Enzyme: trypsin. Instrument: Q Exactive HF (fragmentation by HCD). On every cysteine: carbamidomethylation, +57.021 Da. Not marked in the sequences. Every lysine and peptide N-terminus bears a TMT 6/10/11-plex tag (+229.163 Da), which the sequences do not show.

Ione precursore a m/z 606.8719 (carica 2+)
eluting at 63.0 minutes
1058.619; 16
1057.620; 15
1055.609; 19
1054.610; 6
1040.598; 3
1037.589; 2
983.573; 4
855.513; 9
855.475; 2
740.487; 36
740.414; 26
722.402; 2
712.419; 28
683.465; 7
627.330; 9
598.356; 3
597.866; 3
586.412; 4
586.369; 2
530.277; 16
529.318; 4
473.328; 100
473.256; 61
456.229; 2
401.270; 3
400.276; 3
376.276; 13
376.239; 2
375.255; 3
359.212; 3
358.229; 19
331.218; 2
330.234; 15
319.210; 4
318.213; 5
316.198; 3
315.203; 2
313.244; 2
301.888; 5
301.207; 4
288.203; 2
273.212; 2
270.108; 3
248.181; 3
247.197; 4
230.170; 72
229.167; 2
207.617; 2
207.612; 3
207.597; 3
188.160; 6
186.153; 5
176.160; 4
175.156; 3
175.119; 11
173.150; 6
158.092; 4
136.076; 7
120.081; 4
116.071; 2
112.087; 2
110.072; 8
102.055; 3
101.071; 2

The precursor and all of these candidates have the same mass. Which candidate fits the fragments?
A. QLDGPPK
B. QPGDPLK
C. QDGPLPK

It's C: QDGPLPK. b and y ions that find a matching peak: 5 for A, 5 for B and 11 for C.

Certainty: 0.99
Peak identities: 101.071 [Imm-Q], 230.170 [tag ion], 270.108 [int(DGP)], 330.234 [a1], 358.229 [b1], 376.276 [y1], 456.229 [b2-NH3], 473.256 [b2], 473.328 [y2], 530.277 [b3], 586.412 [y3], 597.866 [precursor-H2O(2+)], 598.356 [precursor-NH3(2+)], 627.330 [b4], 683.465 [y4], 712.419 [a5], 722.402 [b5-H2O], 740.414 [b5], 740.487 [y5], 855.513 [y6]